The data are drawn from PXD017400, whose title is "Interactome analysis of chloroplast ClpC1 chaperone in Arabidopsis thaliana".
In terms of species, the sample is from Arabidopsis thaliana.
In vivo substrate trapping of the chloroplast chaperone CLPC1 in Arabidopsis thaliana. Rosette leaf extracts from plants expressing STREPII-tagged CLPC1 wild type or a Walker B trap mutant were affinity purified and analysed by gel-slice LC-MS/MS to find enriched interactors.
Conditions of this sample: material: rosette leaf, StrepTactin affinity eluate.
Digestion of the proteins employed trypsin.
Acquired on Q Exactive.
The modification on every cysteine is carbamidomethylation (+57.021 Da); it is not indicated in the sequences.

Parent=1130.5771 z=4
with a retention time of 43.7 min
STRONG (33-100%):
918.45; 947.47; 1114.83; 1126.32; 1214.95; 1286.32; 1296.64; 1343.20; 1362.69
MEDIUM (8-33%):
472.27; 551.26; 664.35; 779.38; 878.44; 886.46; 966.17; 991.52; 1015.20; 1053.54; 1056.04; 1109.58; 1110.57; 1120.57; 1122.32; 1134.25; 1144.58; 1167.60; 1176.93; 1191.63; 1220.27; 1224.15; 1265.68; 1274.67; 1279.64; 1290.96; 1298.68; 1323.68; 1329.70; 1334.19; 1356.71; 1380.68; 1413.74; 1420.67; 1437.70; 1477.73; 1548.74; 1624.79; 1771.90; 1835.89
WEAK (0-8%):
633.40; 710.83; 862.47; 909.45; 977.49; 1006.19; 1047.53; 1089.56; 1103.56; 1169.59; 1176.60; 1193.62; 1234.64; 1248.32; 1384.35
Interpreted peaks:
633.40 y5
862.47 y7
977.49 y8
1191.63 y10
1362.69 y12
1176.93 y31+++
1323.68 y35+++
551.26 b5
664.35 b6
779.38 b7
878.44 b8
991.52 b9
1120.57 b10
1420.67 b13
710.83 b13++
1548.74 b14
1274.67 b23++
1343.20 b24++
966.17 b26+++
1015.20 b27+++
1771.90 b32++
909.45 y16-NH3++
1103.56 b10-NH3
1144.58 b21-H2O++
1265.68 b23-H2O++
1334.19 b24-H2O++
1126.32 prec-NH3++++
Hits:
* LGEHNIDVLEGNEQFINAAKIIT[Formyl]HPNFNGNTLDNDIM[Oxidation]LIK [0.25]
* LGEHNIDVLEGNEQFINAAK[Formyl]IITHPNFNGNTLDNDIM[Oxidation]LIK [0.05]
The site of the modification is ambiguous.